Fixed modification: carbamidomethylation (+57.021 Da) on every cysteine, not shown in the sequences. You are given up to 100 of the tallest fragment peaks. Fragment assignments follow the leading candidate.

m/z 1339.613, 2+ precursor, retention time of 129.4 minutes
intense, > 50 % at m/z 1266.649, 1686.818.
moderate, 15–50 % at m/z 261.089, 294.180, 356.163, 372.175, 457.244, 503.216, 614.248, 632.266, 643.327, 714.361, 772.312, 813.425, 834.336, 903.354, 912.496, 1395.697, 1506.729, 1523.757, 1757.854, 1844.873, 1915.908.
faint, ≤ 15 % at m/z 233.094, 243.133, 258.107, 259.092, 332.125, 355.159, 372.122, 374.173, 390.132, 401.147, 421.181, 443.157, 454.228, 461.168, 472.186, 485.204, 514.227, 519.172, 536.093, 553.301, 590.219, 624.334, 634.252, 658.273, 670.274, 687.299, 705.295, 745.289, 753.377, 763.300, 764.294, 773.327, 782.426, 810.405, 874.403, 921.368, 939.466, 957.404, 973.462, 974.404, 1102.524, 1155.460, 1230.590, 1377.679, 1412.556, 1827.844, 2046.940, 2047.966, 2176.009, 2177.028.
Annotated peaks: 294.180 y2 +FK, 457.244 y3 +Y, 643.327 y4 +W, 714.361 y5 +A, 813.425 y6 +V, 912.496 y7 +V, 1266.649 y10 +PEQ, 1395.697 y11 +E, 1523.757 y12 +Q, 1686.818 y13 +Y, 1757.854 y14 +A, 1844.873 y15 +S, 1915.908 y16 +A, 2046.940 y17 +M, 2176.009 y18 +E, 261.089 b2 +EM, 374.173 b3 +I, 503.216 b4 +E, 632.266 b5 +E, 763.300 b6 +M, 834.336 b7 +A, 921.368 b8 +S, 1155.460 b10 +AY, 1412.556 b12 +QE, 1377.679 y11-H2O, 1506.729 y12-NH3, 753.377 y12-H2O^2, 1827.844 y15-NH3, 356.163 b3-H2O, 485.204 b4-H2O, 614.248 b5-H2O, 745.289 b6-H2O, 903.354 b8-H2O, 974.404 b9-H2O, 233.094 a2, 243.133 internal IE, 258.107 internal QE, 259.092 internal EE, 332.125 internal EMA, 355.159 internal QEP, 372.122 internal EEM-H2O, 372.175 internal IEE, 390.132 internal EEM, 454.228 internal PEQV, 461.168 internal EEMA, 553.301 internal PEQVV, 624.334 internal PEQVVA, 2177.028 y18 iso1
Sequences that fit:
  EMIEEMASAYQEPEQVVAWYFK, 99%
Modified residues: none; Elemental formula: C122H176N26O38S2; Calculated mass: 2677.2080 Da; Matched intensity: 86%; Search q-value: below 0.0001; Source protein: Trigger factor (tig, Q9I2U2); Taxon: Pseudomonas aeruginosa

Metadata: Derived from Pseudomonas aeruginosa PAO1. Cells lysed by sonication; protein precipitated with ammonium acetate in methanol, reduced, alkylated and digested with trypsin; nanoLC-MS/MS on an EASY-nLC 1000 with a Q Exactive Plus, label-free shotgun proteomics. Conditions of this sample: strain: PAO1; material: cell lysate; medium: iron-starvation medium. Protein cleavage by trypsin.